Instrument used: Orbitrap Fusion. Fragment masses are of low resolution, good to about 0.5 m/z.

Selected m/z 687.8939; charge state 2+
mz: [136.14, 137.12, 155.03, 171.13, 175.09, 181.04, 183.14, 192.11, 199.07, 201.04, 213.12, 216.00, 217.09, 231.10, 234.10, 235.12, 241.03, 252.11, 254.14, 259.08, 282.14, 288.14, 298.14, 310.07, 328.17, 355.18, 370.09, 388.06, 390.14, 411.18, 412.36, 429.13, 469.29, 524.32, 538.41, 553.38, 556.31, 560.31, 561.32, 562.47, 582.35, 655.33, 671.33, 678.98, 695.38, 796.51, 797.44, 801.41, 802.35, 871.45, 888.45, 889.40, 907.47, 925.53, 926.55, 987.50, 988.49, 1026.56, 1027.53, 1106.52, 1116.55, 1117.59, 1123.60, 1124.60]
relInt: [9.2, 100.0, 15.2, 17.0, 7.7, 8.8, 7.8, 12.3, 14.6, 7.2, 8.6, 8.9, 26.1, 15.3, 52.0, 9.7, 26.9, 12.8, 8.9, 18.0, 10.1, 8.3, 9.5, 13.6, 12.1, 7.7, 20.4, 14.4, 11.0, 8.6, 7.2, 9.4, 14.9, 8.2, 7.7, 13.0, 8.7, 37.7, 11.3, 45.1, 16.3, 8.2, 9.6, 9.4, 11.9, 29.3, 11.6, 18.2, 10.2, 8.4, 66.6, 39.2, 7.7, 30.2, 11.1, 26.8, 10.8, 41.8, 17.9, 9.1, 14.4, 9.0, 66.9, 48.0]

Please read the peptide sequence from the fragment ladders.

The neutral mass of the precursor (m/z 687.8939, 2+) is 1373.773 Da.

y series, read from the C-terminus, beginning at water plus a proton (19.018):
y ion 155.03: +136.01 = an unassigned stretch
y ion 254.14: +99.11 = V
y ion 355.18: +101.04 = T
y ion 469.29: +114.11 = N
y ion 582.35: +113.06 = L/I
y ion 695.38: +113.03 = L/I
y ion 796.51: +101.13 = T
y ion 925.53: +129.02 = E
y ion 1026.56: +101.03 = T
y ion 1123.60: +97.04 = P
From the last y ion to the whole peptide (MH+): 251.18 = perhaps H + N (order unknown)

From these steps alone: [251.18]PTETLLNTV[136.01]. Read L as L or I.

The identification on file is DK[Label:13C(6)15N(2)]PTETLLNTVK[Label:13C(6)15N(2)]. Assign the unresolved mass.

- DK[Label:13C(6)15N(2)]: calculated 251.136, observed 251.18
- K[Label:13C(6)15N(2)]: calculated 136.109, observed 136.01
Total: 1373.774 Da calculated, 1373.773 Da from the precursor.

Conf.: 99%
Fragment matches: 155.03 (y1), 254.14 (y2), 355.18 (y3), 469.29 (y4), 582.35 (y5), 695.38 (y6), 796.51 (y7), 925.53 (y8), 1026.56 (y9), 1123.60 (y10), 562.47 (y10++), 252.11 (b2), 137.12 (y1-H2O), 907.47 (y8-H2O), 234.10 (b2-H2O), 888.45 (b8-H2O), 678.98 (prec-H2O++), 797.44 (y7 M+1), 889.40 (b8-H2O M+1), 926.55 (y8 M+1), 1027.53 (y9 M+1), 1124.60 (y10 M+1)